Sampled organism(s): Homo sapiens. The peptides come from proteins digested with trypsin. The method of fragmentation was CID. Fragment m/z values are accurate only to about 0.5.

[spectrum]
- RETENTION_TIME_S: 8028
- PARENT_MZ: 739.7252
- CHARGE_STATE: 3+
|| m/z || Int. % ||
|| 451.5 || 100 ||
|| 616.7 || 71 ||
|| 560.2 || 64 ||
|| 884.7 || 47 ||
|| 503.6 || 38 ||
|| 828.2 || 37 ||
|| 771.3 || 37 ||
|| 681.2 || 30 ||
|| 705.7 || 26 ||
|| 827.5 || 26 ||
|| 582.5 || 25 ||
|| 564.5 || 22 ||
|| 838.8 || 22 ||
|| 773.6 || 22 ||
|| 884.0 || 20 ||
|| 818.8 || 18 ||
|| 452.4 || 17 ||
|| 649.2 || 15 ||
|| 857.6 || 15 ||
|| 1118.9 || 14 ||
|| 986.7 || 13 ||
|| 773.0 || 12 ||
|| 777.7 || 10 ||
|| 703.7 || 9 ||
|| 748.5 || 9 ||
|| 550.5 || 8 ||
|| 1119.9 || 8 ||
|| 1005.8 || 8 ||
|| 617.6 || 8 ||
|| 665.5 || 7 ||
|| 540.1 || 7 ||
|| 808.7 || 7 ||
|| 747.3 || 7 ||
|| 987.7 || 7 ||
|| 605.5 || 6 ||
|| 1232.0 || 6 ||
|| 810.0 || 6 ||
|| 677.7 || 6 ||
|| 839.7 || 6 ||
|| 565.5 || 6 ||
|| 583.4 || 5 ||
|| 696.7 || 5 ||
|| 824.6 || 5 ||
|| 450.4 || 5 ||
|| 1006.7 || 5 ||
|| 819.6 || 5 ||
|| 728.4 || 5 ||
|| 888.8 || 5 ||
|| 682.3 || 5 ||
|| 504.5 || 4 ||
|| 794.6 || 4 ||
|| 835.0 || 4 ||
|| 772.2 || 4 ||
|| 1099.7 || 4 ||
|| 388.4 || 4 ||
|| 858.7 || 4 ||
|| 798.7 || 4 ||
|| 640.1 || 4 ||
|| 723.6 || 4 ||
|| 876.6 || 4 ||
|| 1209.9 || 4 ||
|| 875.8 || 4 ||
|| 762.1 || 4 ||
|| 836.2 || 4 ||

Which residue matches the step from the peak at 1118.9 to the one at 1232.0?
Taking the difference yields 113.1, in agreement with leucine or isoleucine (L/I), residue mass 113.1.

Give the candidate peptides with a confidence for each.
(tmtpro)-IC(cam)AVQEIIEDC(cam)MK(tmtpro)
Confidence in the match: confident

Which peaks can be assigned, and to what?
451.5 -> y1 | 616.7 -> b8^2 | 560.2 -> b7^2 | 503.6 -> b6^2 | 681.2 -> b9^2 | 582.5 -> y2 | 564.5 -> y2-18 | 884.0 -> b12^2 | 818.8 -> b11^2 | 452.4 -> y1+i | 857.6 -> y4 | 1118.9 -> b7 | 986.7 -> y5 | 748.5 -> b4 | 1119.9 -> b7+i | 1005.8 -> b6 | 1232.0 -> b8 | 583.4 -> y2+i | 1006.7 -> b6+i | 1099.7 -> y6 | 876.6 -> b5

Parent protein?
BAG family molecular chaperone regulator 5 (BAG5, Q9UL15), residues 156 to 168.

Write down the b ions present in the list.
b4, b5, b6, b7, b8, b9, b11 and b12.

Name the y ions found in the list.
y1, y2, y4, y5 and y6.